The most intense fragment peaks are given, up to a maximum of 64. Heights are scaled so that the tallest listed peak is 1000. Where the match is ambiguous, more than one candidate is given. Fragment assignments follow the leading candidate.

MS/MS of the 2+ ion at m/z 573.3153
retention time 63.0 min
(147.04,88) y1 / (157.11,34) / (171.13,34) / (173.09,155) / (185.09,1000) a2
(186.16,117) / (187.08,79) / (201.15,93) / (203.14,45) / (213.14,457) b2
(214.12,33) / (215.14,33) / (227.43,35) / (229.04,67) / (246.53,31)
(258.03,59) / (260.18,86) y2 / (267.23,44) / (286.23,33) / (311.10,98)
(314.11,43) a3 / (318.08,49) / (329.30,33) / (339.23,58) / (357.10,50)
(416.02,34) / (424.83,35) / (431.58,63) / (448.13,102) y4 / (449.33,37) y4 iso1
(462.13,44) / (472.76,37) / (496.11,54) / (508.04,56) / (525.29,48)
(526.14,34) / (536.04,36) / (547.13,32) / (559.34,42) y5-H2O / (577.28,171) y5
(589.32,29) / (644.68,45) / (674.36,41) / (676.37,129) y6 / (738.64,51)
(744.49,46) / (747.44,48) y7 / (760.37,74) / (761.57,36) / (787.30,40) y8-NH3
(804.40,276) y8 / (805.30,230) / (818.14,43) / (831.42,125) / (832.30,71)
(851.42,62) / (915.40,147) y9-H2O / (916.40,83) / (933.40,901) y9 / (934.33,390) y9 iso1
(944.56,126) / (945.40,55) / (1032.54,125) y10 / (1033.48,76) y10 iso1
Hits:
- LVEGAVEGMLK - 0.99
Monoisotopic mass: 1144.6162 Da | Precursor error: -0.1 ppm | Explained intensity: 60% | Source protein: Glutamate--tRNA ligase (gltX, D6GU14) | Organism: Filifactor alocis | Precursor neutral mass: 1144.616 Da | Residues whose order the peaks leave open: G8-M9

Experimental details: Sample from Filifactor alocis. Sample details: material: cells; medium: fastidious anaerobe agar; time: 3 days; extract: tryptic digest (PreOmics iST). The peptides come from proteins digested with trypsin. The instrument was Orbitrap Fusion, and the fragmentation method was HCD. Fragment tolerance: 0.5 m/z.